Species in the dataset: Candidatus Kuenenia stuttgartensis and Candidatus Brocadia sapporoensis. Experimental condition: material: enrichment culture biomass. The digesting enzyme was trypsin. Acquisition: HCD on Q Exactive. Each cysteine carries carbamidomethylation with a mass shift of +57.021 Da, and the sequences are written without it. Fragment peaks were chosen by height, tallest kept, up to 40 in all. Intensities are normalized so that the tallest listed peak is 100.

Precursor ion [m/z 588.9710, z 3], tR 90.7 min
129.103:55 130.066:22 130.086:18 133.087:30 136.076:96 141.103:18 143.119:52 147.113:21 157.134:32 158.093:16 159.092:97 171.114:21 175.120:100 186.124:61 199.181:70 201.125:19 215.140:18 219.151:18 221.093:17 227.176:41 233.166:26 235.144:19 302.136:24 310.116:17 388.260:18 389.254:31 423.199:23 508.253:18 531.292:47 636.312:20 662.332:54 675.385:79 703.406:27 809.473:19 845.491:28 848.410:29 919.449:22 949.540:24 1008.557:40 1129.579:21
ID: NVLGHDPLAWMNLER
Est. probability: 0.90
Modified residues: none
Precursor mass error: +7.6 ppm
Intensity explained: 37%
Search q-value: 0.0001
Taxon: Kuenenia stuttgartiensis
Observed mass: 1763.891 Da
Order taken from the database: N1-D6, P7-L8, N12-E14
Identified fragments: 158.093 = y1-NH3, 159.092 = imm. W, 175.120 = y1, 186.124 = a2, 310.116 = int GHD, 423.199 = int LGHD, 508.253 = y8-NH3²⁺, 531.292 = y4, 636.312 = b6, 662.332 = y5, 848.410 = y6, 919.449 = y7, 1129.579 = y9